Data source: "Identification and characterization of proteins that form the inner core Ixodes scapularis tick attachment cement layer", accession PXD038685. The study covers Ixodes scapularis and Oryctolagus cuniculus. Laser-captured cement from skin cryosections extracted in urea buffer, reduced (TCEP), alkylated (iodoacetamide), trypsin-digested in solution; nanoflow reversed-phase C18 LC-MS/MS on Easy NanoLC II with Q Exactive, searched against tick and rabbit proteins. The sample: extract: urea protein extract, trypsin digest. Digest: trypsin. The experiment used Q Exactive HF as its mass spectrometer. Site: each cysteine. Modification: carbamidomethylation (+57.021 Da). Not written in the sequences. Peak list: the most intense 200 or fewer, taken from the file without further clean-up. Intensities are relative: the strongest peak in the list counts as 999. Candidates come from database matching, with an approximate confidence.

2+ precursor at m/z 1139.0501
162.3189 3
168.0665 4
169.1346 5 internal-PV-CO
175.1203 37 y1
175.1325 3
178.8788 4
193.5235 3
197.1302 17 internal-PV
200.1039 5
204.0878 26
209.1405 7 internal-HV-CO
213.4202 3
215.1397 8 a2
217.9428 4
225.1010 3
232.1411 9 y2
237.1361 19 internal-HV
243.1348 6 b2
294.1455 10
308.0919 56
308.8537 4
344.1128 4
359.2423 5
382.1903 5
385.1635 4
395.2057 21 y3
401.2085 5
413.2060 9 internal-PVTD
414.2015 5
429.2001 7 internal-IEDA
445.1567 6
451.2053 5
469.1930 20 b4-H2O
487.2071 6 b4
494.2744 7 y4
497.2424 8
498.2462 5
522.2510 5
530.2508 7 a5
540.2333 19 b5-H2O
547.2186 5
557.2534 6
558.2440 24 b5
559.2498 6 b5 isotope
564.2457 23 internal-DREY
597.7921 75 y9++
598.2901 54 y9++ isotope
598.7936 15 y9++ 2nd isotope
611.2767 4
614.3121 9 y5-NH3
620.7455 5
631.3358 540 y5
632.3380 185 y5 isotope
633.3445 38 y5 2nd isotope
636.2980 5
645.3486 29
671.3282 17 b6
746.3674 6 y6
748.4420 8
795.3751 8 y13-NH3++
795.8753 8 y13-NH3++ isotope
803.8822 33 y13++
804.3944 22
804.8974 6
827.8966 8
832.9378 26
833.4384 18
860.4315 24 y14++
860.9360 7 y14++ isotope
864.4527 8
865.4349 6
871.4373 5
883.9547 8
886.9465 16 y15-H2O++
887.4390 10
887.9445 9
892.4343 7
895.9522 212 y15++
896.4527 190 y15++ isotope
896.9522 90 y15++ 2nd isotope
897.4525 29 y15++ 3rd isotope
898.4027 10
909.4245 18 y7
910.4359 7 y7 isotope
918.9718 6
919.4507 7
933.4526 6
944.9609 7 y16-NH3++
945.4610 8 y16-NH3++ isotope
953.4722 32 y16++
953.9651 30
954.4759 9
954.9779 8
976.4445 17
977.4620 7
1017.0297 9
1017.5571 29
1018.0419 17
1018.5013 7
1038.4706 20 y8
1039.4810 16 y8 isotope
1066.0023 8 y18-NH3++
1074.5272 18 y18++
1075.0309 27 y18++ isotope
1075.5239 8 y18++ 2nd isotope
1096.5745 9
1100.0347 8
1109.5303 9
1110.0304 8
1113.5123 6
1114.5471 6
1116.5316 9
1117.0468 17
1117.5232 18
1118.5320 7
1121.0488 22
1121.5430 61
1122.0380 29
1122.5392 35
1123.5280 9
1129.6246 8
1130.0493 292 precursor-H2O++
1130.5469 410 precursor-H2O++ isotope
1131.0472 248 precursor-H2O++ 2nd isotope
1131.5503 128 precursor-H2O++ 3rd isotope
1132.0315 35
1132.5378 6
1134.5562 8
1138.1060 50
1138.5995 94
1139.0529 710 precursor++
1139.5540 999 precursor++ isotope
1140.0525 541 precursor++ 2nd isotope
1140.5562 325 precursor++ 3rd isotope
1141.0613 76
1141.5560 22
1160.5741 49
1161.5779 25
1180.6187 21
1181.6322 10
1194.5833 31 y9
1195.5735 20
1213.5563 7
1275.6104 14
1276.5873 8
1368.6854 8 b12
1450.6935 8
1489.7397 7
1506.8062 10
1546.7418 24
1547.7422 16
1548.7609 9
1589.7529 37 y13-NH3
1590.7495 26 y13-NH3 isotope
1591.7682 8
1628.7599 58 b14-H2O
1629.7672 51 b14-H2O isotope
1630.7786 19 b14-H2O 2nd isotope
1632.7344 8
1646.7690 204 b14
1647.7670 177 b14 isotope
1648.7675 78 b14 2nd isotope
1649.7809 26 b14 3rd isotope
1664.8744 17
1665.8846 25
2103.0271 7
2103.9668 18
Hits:
#1 EIEDALPVTDREYDHVYGR - high, 99%
Molecular formula: C99H149N27O35
Mass error: +6.5 ppm
Intensity explained: 82%
Backbone bonds with an ion: 15 of 18
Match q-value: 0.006
Protein match: Hemelipoglycoprotein, putative (IscW_ISCW012424, B7QGE3)
Protein's organism: Ixodes scapularis